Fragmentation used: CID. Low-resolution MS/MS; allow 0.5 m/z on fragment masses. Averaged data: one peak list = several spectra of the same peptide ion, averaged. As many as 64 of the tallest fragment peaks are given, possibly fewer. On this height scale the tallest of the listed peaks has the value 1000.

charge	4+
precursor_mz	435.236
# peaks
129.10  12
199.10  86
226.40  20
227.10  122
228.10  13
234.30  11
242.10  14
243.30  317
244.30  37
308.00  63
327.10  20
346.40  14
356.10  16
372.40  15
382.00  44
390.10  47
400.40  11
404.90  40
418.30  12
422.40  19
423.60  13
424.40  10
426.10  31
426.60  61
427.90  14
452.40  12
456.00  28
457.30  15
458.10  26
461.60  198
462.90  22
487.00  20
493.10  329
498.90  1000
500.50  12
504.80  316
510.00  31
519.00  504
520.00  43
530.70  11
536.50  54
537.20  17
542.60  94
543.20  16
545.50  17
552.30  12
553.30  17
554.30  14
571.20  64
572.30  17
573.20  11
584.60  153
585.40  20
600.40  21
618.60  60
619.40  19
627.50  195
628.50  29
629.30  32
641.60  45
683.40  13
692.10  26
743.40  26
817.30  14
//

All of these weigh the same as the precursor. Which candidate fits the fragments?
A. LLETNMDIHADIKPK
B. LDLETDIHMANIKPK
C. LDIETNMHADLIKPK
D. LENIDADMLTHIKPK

The peptide is LLETNMDIHADIKPK (A).

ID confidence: 99%
Fragment ions: a(2)+ = 199.10, b(2)+ = 227.10, y(4)++ = 243.30, y(7)++ = 404.90, y(8)++ or y(12)+++ = 461.60, b(13)+++ or y(13)-H2O+++ = 498.90, y(13)+++ = 504.80, y(9)++ = 519.00, y(14)+++ = 542.60, b(5)+ = 571.20, b(5)+ isotope = 572.30, y(10)++ = 584.60, y(5)+ = 600.40, b(11)++ = 627.50, y(11)++ = 641.60, y(12)++ = 692.10